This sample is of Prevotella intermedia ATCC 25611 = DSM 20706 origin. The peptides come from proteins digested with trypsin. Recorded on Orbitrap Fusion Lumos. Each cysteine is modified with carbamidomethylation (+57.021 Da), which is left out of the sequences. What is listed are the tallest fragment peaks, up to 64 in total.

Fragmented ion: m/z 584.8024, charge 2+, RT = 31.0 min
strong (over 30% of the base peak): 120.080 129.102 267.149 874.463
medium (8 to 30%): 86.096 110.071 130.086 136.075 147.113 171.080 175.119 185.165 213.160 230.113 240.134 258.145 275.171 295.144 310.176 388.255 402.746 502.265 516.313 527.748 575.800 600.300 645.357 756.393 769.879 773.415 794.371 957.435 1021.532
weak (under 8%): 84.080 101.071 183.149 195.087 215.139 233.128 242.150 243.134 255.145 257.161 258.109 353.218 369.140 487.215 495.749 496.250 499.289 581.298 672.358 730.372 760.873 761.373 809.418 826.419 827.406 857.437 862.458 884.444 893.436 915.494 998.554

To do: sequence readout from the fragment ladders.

Charge 2+ and m/z 584.8024 put the neutral mass of the precursor at 1167.590 Da.

The y series is read from the C-terminus and starts from water plus a proton (19.018):
y1 147.113: +128.095 = K
y2 275.171: +128.058 = Q
y3 388.255: +113.084 = L/I
y4 516.313: +128.058 = Q
y5 645.357: +129.044 = E
y6 773.415: +128.058 = Q
y7 874.463: +101.048 = T
y8 1021.532: +147.069 = F
How far from the last y ion to MH+? 147.07 = F

The peptide comes out as FFTQEQLQK, calculated mass 1167.592 Da. Telling L from I takes more than these masses.

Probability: 0.99
Annotated peaks: y1+ at 147.113, y2+ at 275.171, y3+ at 388.255, y4+ at 516.313, y5+ at 645.357, y6+ at 773.415, y7+ at 874.463, y8+ at 1021.532, b2+ at 295.144, y1-H2O+ at 129.102, y1-NH3+ at 130.086, y2-H2O+ at 257.161, y2-NH3+ at 258.145, y4-NH3+ at 499.289, y6-NH3+ at 756.393, y7-NH3+ at 857.437, y8-H2O++ at 502.265, a2+ at 267.149, parent-H2O++ at 575.800, int(TQ) at 230.113, int(QL) at 242.150, int(QE) at 258.109, int(TQEQ) at 487.215, immonium K-NH3 at 84.080, immonium L/I at 86.096, immonium Q at 101.071, immonium F at 120.080